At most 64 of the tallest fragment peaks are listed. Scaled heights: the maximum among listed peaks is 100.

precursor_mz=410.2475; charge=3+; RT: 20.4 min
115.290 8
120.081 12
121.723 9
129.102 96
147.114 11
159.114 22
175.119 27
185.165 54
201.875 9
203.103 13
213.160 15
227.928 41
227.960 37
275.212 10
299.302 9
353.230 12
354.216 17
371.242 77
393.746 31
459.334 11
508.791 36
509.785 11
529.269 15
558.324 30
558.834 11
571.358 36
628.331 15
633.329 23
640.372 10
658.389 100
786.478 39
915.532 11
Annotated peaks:
175.119 y1
371.242 y3
571.358 y5
786.478 y7
393.746 y7(2+)
915.532 y8
508.791 y9(2+)
558.324 y10(2+)
213.160 b2
353.230 y3-H2O
354.216 y3-NH3
640.372 b6-H2O
185.165 a2
Possible identities:
- IVTEKSTVPVR (99%)
Modified residues: none | Elemental formula: C54H97N15O17 | Explained intensity: 46% | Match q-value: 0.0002 | Stretches of unproven order: K5-S6, T7-V8, P9-V10

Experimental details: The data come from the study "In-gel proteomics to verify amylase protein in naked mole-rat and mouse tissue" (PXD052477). The study's record names Mus musculus and Heterocephalus glaber. Sample details: extract: in-gel tryptic digest. Enzyme used for proteolysis: trypsin. The fragmentation method was HCD, and the measurements were made on Orbitrap Exploris 480.